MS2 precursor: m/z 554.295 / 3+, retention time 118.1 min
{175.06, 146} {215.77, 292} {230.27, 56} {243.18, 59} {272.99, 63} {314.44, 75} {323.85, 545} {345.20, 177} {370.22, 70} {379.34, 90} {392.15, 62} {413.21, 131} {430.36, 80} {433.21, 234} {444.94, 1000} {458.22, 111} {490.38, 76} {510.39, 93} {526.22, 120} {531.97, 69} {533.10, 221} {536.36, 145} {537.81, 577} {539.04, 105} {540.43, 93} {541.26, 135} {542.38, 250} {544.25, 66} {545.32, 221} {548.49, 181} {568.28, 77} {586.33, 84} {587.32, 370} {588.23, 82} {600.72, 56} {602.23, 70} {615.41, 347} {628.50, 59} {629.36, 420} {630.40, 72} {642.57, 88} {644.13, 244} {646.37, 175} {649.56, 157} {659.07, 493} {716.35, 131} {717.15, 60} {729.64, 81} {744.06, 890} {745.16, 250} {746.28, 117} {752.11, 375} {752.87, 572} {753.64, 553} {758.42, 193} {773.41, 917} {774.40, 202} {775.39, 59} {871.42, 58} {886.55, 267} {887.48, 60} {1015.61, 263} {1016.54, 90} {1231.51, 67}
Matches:
1. [+229.1629]-DLEGELESEVRR (prob. 99%)
PTMs: a TMT 6/10/11-plex tag on the N-terminus | Elemental formula: C66[13C]4H118N19[15N]O26 | Bond coverage: 8 of 11 | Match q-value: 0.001 | Protein: Myosin, heavy chain 15 (Myh15, E9Q264) | Position in protein: 1812-1823 | Organism: Mus musculus | Precursor neutral mass: 1659.863 Da | Stretches of unproven order: G4-E5, S8-E9, V10-R11
Peaks accounted for:
175.06,y1
215.77,y3++
646.37,y5
323.85,y5++
444.94,y7++
537.81,y9++
602.23,y10++
659.07,y11++
345.20,b1
458.22,b2
587.32,b3
773.41,b5
886.55,b6
1015.61,b7
1231.51,b9
744.06,b11++
413.21,y3-NH3
541.26,y4-H2O
542.38,y4-NH3
628.50,y5-H2O
629.36,y5-NH3
758.42,y6-NH3
379.34,y6-H2O++
871.42,y7-NH3
548.49,p-H2O+++
588.23,b3 13C
630.40,y5-NH3 13C
774.40,b5 13C
887.48,b6 13C
1016.54,b7 13C

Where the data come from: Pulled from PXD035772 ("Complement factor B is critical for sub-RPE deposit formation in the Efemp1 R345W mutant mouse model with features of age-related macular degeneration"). Sample: Mus musculus. The sample was digested using trypsin. The measurements used Orbitrap Fusion Lumos as the mass spectrometer and CID for fragmentation. Fragment m/z values are accurate only to about 0.5.